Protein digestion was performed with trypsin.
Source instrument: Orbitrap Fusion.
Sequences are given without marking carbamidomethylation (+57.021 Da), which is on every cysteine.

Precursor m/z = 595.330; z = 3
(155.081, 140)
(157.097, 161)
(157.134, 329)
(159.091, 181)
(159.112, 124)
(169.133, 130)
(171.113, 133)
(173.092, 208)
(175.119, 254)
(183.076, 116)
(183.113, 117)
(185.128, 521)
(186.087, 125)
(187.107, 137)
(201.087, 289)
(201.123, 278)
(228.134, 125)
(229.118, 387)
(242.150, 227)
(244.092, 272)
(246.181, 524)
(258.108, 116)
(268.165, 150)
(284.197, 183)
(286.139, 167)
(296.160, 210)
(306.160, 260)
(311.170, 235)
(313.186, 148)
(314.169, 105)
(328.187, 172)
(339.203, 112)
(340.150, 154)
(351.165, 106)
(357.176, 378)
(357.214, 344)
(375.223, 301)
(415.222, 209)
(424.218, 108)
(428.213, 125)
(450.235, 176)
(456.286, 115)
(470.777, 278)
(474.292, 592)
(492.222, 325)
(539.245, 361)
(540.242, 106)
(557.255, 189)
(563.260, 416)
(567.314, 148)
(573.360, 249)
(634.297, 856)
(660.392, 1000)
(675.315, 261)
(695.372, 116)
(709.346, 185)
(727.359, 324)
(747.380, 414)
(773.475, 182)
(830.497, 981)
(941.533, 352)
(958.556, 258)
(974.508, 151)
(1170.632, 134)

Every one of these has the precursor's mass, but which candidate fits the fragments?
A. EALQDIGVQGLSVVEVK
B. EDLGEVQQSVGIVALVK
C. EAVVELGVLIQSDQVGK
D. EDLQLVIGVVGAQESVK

Answer: A, EALQDIGVQGLSVVEVK. The number of matched b and y ions is 12 for A, 1 for B, 1 for C and 1 for D.

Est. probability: 99%
Assignments: 157.097 int GV | 159.112 int SV-CO | 171.113 int IG | 173.092 a_2 | 183.076 b_2-H2O | 183.113 int LS-H2O | 186.087 int QG | 187.107 int SV | 201.087 b_2 | 201.123 int LS | 228.134 int VQ | 229.118 int DI | 242.150 int LQ | 244.092 int QD | 246.181 y_2 | 286.139 int DIG | 296.160 b_3-H2O | 313.186 int ALQ | 314.169 b_3 | 328.187 int VVE | 357.176 int LQD | 357.214 y_3-H2O | 375.223 y_3 | 424.218 b_4-H2O | 428.213 int ALQD | 456.286 y_4-H2O | 470.777 y_9-H2O++ | 474.292 y_4 | 539.245 b_5-H2O | 557.255 b_5 | 573.360 y_5 | 660.392 y_6 | 709.346 b_7-H2O | 727.359 b_7 | 773.475 y_7 | 830.497 y_8 | 941.533 y_9-NH3 | 958.556 y_9
Likely also present: ALVATGTPVNLLAAGEMR, 3+, precursor 595.33. Ions: 175.119 y_1 | 185.128 b_2 | 284.197 b_3 | 306.160 y_2 | 492.222 y_4 | 563.260 y_5 | 634.297 y_6 | 747.380 y_7 | 974.508 y_9 | 1170.632 y_11